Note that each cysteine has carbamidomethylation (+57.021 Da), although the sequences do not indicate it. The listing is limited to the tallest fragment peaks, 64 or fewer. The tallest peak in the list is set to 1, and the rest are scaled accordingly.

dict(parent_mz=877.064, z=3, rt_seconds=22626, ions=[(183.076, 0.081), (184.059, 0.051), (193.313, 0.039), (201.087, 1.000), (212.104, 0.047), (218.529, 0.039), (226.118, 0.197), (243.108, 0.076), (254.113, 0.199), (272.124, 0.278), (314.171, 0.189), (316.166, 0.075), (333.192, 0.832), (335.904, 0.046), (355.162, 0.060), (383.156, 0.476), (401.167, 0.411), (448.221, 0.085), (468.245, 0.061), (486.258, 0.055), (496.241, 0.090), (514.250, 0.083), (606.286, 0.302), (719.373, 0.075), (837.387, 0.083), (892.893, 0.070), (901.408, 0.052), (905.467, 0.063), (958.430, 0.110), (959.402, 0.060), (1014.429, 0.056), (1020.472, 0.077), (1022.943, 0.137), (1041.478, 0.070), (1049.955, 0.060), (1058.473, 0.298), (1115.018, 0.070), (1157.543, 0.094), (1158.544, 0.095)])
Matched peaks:
* 333.192 = y2 +WK
* 448.221 = y3 +D
* 606.286 = y5 +SA
* 719.373 = y6 +I
* 905.467 = y7 +W
* 1020.472 = y8 +D
* 1157.543 = y9 +H
* 837.387 = y14++
* 901.408 = y15++ +Q
* 958.430 = y16++ +N
* 1022.943 = y17++ +E
* 1058.473 = y18++ +A
* 1115.018 = y19++ +I
* 201.087 = b2 +EA
* 272.124 = b3 +A
* 401.167 = b4 +E
* 514.250 = b5 +I
* 316.166 = y2-NH3
* 892.893 = y15-NH3++
* 1014.429 = y17-NH3++
* 1049.955 = y18-NH3++
* 183.076 = b2-H2O
* 254.113 = b3-H2O
* 383.156 = b4-H2O
* 496.241 = b5-H2O
* 486.258 = a5
* 243.108 = int(NQ)
* 314.171 = int(AEI)
* 1158.544 = y9 isotope
Candidates, best first:
  EAAEIAENQTSNDVHDWISADWK	very high, 99%
Mods: none; Calculated monoisotopic mass: 2628.1728 Da; Protein match: 2-oxoglutarate dehydrogenase, mitochondrial (TRIADDRAFT_23841, B3RW26); Observed mass: 2628.170 Da; Order not fixed by the main ion series: E1-A2, T10-V14, S19-A20, W22-K23

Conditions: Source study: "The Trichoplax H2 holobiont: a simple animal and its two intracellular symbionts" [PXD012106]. The sample was taken from Trichoplax sp. H2. Recorded for this sample: material: whole animals. Protease: trypsin. Instrument = Q Exactive; fragmentation = HCD.